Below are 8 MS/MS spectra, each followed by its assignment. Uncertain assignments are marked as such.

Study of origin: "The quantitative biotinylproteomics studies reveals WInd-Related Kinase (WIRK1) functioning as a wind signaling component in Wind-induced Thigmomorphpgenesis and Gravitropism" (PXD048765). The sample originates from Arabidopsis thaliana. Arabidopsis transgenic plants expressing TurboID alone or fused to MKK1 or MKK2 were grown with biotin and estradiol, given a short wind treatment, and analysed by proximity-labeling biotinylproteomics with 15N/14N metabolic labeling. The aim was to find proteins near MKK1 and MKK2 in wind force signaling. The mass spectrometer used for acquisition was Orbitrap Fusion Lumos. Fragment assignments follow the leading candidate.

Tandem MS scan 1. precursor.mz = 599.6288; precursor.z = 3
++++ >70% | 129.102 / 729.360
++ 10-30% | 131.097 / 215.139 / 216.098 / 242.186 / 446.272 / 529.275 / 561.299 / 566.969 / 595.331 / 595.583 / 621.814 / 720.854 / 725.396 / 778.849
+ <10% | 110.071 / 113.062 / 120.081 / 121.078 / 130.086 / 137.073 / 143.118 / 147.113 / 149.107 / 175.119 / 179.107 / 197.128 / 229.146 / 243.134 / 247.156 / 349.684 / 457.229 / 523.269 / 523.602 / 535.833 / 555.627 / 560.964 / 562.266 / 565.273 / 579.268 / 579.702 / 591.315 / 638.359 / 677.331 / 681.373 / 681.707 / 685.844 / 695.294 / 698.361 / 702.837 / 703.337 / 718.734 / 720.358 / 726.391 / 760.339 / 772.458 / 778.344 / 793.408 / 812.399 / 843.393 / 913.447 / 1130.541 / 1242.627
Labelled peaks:
175.119,y1 +R
446.272,y4 +SLA
561.299,y5 +D
698.361,y6 +H
349.684,y6++
812.399,y7 +N
913.447,y8 +T
457.229,y8++
778.344,y13++
242.186,b2 +LK
565.273,y10-H3PO4++
1242.627,y11-H3PO4
621.814,y11-H3PO4++
685.844,y12-H3PO4++
729.360,y13-H3PO4++
793.408,y14-H3PO4++
566.969,parent-H3PO4+++
110.071,immonium H
120.081,immonium F
778.849,y13++ M+1
Proposed peptide: LKSQLS(+79.97)FTNHDSLAR
ID confidence: 0.98
Molecular formula: C74H122N23O27P | Precursor error: +1.5 ppm | Share of listed intensity explained: 39% | Bonds covered: 7 of 14

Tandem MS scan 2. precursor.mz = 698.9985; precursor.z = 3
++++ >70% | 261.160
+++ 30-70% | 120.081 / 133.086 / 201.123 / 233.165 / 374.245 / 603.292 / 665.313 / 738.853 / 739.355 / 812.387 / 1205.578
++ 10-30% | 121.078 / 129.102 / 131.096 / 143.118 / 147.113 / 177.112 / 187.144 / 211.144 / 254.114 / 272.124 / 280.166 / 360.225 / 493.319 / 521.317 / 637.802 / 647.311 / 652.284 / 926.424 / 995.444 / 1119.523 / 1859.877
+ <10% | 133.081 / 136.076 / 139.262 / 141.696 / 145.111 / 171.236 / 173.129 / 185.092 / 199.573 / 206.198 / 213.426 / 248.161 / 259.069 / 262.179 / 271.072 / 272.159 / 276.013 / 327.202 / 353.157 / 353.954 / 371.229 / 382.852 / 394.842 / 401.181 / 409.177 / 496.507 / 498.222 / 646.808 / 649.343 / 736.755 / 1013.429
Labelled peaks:
147.113,y1 +K
248.161,y2 +T
665.313,y7
812.387,y8 +F
926.424,y10 +GG
652.284,y13++ +PIS(+79.97)
261.160,b2 +LF
374.245,b3 +L
521.317,b4 +F
129.102,y1-H2O
647.311,y7-H2O
995.444,y11-H3PO4
498.222,y11-H3PO4++
1205.578,y13-H3PO4
603.292,y13-H3PO4++
646.808,y14-H3PO4++
738.853,y16-H3PO4++
233.165,a2
493.319,a4
185.092,internal PS
211.144,internal PI
254.114,internal PSS-H2O
272.124,internal PSS
120.081,immonium F
739.355,y16-H3PO4++ M+1
Proposed peptide: LFLFPSSPIS(+79.97)GGFGSEGSTK
ID confidence: 0.99
Molecular formula: C93H140N21O32P | Precursor error: +1.2 ppm | Share of listed intensity explained: 60% | Bonds covered: 9 of 19

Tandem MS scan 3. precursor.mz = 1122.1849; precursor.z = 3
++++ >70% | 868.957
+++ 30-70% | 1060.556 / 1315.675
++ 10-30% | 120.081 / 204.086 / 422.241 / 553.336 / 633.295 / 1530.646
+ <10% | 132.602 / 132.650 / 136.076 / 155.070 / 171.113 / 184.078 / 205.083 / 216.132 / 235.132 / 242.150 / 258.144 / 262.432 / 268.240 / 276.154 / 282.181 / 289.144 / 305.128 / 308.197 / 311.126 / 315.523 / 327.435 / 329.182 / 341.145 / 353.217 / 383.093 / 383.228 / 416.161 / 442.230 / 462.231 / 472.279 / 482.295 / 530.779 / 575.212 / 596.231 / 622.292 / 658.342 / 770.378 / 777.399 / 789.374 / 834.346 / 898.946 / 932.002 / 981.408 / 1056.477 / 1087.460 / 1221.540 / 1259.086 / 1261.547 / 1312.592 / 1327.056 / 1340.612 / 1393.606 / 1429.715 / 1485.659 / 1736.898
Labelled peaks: -
Proposed peptide: unknown

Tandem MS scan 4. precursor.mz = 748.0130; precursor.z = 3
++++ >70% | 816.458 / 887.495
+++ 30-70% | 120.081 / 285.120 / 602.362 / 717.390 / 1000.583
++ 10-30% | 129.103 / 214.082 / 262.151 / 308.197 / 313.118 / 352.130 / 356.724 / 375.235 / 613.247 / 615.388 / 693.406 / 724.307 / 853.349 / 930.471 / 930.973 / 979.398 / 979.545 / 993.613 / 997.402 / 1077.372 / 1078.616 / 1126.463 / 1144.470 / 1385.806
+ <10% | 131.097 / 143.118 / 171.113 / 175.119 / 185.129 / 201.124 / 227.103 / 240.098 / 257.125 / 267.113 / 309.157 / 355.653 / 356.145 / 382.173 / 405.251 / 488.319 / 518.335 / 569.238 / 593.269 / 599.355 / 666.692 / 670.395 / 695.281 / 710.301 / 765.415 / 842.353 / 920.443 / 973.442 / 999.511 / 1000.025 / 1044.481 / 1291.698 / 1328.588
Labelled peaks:
175.119,y1 +R
262.151,y2 +S
375.235,y3 +L
488.319,y4 +L
602.362,y5 +N
717.390,y6 +D
816.458,y7 +V
887.495,y8 +A
1000.583,y9 +L
1291.698,y12 +GSF
930.471,y17++
214.082,b3-H3PO4
285.120,b4-H3PO4
382.173,b5-H3PO4
593.269,b7-H3PO4
724.307,b8-H3PO4
853.349,b9-H3PO4
997.402,b11-H3PO4
1077.372,b11-H2O
1144.470,b12-H3PO4
1328.588,b14-H3PO4
143.118,internal AV-CO
171.113,internal AV
185.129,internal LA
201.124,internal LS
309.157,internal PPN
569.238,internal PPNME
120.081,immonium F
930.973,y17++ M+1
Proposed peptide: SGS(+79.97)APPNMEGSFLAVDNLLSR
ID confidence: 0.50
Other possibilities: S(+79.97)GSAPPNMEGSFLAVDNLLSR [0.50]

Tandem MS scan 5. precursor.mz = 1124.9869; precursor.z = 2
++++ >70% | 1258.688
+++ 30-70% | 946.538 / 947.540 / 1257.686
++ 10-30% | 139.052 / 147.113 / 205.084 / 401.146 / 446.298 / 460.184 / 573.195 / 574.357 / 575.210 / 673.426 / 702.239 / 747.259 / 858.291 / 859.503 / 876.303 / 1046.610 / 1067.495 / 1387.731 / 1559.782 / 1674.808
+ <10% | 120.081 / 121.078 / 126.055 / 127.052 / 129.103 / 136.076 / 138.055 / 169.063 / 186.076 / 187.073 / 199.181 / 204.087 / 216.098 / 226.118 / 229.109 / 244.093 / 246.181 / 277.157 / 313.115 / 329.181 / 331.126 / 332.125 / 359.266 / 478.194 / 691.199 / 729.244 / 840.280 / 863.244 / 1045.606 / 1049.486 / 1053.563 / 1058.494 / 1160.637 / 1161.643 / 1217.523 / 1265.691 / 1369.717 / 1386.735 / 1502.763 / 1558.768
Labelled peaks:
147.113,y1 +K
246.181,y2 +V
359.266,y3 +L
446.298,y4 +S
574.357,y5 +Q
673.426,y6 +V
859.503,y7 +W
946.538,y8 +S
1045.606,y9 +V
1160.637,y10 +D
1257.686,y11 +P
1386.735,y12 +E
1558.768,y14 +GD
691.199,b6
863.244,b8 +GD
129.103,y1-H2O
244.093,b3-H2O
331.126,b4-H3PO4
478.194,b5-H3PO4
329.181,internal QSL
120.081,immonium F
947.540,y8 M+1
1161.643,y10 M+1
Proposed peptide: SSSS(+79.97)FDGDEPDVSWVQSLVK
ID confidence: 0.30
Other possibilities: SSS(+79.97)SFDGDEPDVSWVQSLVK [0.30]; SS(+79.97)SSFDGDEPDVSWVQSLVK [0.20]; S(+79.97)SSSFDGDEPDVSWVQSLVK [0.20]

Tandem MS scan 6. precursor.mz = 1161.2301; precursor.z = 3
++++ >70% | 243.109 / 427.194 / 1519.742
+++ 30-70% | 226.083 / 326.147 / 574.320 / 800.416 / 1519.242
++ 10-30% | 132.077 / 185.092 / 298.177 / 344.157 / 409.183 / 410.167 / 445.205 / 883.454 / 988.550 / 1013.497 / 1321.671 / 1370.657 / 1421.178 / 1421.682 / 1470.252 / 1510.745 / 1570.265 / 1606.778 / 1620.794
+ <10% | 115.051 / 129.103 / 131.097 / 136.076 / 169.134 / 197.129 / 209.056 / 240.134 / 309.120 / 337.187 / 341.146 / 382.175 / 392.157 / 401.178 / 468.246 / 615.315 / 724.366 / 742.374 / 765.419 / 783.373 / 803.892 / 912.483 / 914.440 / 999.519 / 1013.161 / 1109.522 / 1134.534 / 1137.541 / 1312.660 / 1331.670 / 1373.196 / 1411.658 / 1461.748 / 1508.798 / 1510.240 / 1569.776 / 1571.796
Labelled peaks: -
Proposed peptide: unassigned

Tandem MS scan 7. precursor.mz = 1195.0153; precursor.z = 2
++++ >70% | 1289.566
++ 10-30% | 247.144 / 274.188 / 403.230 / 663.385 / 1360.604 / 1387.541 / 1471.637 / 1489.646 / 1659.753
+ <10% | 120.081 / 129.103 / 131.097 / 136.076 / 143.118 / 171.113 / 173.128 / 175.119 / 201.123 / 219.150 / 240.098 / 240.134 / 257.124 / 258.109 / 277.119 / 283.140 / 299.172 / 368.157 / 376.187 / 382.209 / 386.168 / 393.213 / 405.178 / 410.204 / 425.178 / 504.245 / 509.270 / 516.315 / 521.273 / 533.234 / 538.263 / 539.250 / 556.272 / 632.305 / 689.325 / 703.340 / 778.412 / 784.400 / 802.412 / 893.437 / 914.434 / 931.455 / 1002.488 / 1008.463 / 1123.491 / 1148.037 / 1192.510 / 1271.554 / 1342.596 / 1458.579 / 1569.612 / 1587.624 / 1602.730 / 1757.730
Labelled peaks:
175.119,y1 +R
274.188,y2 +V
403.230,y3 +E
516.315,y4 +I
663.385,y5 +F
778.412,y6 +D
893.437,y7 +D
1008.463,y8 +D
1123.491,y9 +D
1387.541,y11 +PS(+79.97)
1458.579,y12 +A
1587.624,y13 +E
1757.730,y15 +GI
247.144,b2 +VF
376.187,b3 +E
504.245,b4 +Q
632.305,b5 +Q
689.325,b6 +G
802.412,b7 +I
931.455,b8 +E
1002.488,b9 +A
1192.510,y10-H3PO4
1289.566,y11-H3PO4
1360.604,y12-H3PO4
1489.646,y13-H3PO4
1569.612,y13-H2O
1602.730,y14-H3PO4
1659.753,y15-H3PO4
784.400,b7-H2O
914.434,b8-NH3
219.150,a2
143.118,internal GI-CO
171.113,internal GI
240.098,internal EQ-H2O
257.124,internal QQ
258.109,internal EQ
277.119,internal FE
299.172,internal QGI
368.157,internal EQQ-H2O
386.168,internal EQQ
405.178,internal FEQ
533.234,internal FEQQ
120.081,immonium F
Proposed peptide: VFEQQGIEAPS(+79.97)DDDDFIEVR
ID confidence: 0.99
Molecular formula: C100H150N25O41P | Precursor error: +0.1 ppm | Share of listed intensity explained: 81% | Bonds covered: 17 of 19

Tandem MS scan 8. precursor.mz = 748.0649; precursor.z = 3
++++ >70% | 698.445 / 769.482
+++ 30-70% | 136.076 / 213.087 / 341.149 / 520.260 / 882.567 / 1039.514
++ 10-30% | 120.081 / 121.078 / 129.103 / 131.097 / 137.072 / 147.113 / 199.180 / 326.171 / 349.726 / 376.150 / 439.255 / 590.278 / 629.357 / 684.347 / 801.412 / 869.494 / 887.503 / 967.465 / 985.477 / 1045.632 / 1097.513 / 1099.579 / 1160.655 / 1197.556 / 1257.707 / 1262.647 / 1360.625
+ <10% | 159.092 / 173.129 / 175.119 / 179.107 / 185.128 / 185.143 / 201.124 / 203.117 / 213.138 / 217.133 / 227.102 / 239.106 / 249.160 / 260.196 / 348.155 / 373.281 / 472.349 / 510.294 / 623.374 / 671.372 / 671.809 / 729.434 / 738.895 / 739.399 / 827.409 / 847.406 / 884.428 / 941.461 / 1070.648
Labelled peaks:
147.113,y1 +K
260.196,y2 +L
373.281,y3 +L
472.349,y4 +V
698.445,y6 +PE
349.726,y6++
769.482,y7 +A
882.567,y8 +I
1045.632,y9 +Y
1160.655,y10 +D
1257.707,y11 +P
629.357,y11++
827.409,b7
884.428,b8 +G
985.477,b9 +T
1197.556,b11 +PD
1360.625,b12 +Y
129.103,y1-H2O
671.372,y12-NH3++
729.434,b7-H3PO4
887.503,b9-H3PO4
967.465,b9-H2O
1099.579,b11-H3PO4
590.278,b11-H2O++
1262.647,b12-H3PO4
671.809,b12-H2O++
173.129,internal TV-CO
185.128,internal LA
201.124,internal TV
213.087,internal PD
227.102,internal PE
326.171,internal PEV
376.150,internal PDY
439.255,internal PEVL
120.081,immonium F
136.076,immonium Y
Proposed peptide: KLAFS(+79.97)TVGTPDYIAPEVLLK
ID confidence: 0.75
Other possibilities: KLAFST(+79.97)VGTPDYIAPEVLLK [0.20]